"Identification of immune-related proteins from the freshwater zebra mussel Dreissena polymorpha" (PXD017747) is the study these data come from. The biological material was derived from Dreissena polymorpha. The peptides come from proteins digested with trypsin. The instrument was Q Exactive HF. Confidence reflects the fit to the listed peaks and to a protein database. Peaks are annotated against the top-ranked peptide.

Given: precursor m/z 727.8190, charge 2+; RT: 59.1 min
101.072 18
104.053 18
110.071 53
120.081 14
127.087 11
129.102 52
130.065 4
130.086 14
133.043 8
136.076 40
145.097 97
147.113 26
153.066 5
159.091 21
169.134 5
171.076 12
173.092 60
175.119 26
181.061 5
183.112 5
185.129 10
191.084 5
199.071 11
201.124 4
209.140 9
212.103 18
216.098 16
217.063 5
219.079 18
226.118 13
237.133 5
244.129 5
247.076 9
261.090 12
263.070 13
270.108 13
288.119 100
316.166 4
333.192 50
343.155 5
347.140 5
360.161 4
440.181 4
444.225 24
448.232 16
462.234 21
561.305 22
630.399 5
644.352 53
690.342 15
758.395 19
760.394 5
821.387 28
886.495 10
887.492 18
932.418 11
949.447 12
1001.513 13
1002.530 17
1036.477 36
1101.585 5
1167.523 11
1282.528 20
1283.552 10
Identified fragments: 101.072 is imm. Q; 104.053 is imm. M; 129.102 is y1-H2O; 130.086 is y1-NH3; 145.097 is a2; 147.113 is y1; 159.091 is imm. W; 173.092 is b2; 191.084 is MS-CO internal; 216.098 is SQ internal; 219.079 is MS internal; 247.076 is DM internal; 261.090 is ME internal; 270.108 is b3-H2O; 288.119 is b3; 316.166 is y2-NH3; 333.192 is y2; 347.140 is MSQ internal; 360.161 is MEV internal; 444.225 is y3-H2O; 462.234 is y3; 561.305 is y4; 690.342 is y5; 821.387 is y6; 932.418 is y7-NH3; 949.447 is y7; 1036.477 is y8; 1167.523 is y9; 1282.528 is y10
Top hit: TADMSQMEVEWK (confident)
Modifications: none
Monoisotopic mass: 1453.6218 Da
Error: +1.2 ppm
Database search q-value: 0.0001
Precursor neutral mass: 1453.623 Da
Residues whose order the peaks leave open: T1-A2